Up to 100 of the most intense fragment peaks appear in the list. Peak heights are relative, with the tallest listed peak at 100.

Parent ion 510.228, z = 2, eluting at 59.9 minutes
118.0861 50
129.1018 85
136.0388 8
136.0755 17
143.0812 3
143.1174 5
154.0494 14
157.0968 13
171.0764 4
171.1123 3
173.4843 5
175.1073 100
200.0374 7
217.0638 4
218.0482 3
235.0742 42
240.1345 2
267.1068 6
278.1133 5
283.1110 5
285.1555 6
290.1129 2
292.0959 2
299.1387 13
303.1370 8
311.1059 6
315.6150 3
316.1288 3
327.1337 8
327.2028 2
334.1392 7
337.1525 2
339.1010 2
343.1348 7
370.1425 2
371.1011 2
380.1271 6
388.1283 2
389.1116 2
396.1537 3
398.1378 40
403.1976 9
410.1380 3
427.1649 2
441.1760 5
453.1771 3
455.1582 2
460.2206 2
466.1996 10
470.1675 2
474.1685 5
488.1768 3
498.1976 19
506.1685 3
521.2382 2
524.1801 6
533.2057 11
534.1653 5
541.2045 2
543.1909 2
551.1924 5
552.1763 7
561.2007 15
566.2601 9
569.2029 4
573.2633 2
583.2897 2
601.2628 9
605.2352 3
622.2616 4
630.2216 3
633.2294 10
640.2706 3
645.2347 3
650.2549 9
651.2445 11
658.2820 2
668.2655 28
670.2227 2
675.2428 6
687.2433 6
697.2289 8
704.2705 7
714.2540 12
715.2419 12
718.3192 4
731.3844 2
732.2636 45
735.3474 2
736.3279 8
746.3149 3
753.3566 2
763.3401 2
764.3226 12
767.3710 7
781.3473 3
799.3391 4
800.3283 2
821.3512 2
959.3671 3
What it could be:
1. SM[Oxidation]YYNGIGV (confident, 99%)
PTMs: oxidation on M2
Molecular formula: C45H66N10O15S
Theoretical neutral mass: 1018.4430 Da
Share of listed intensity explained: 52%
Bonds covered: 7 of 8
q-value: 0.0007
Protein's organism: Homo sapiens
Order not shown by the fragments: S1-M2
Peak identities: y_2 175.1073 | y_1 118.0861 | b_6 732.2636 | b_2 235.0742 | b_3 398.1378 | b_6-CH4SO 668.2655 | YYNG internal 498.1976 | imm Y 136.0755 | b_4 561.2007 | y_2-H2O 157.0968 | b_6-NH3 715.2419 | b_6-H2O 714.2540 | a_4 533.2057 | a_6 704.2705 | b_3-CH4SO 334.1392 | b_3-H2O 380.1271 | b_5 675.2428 | NGI internal 285.1555 | M[Oxidation]YY internal 474.1685 | YYN internal 441.1760 | b_2-CH4SO 171.0764 | b_2-H2O 217.0638 | b_7-CH4SO 781.3473 | a_3 370.1425 | b_4-H2O 543.1909 | y_4-H2O 327.2028

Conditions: The sample was prepared from Homo sapiens. Keep in mind that nobody digested this sample with a protease before measuring it. The mass spectrometer was Orbitrap Fusion.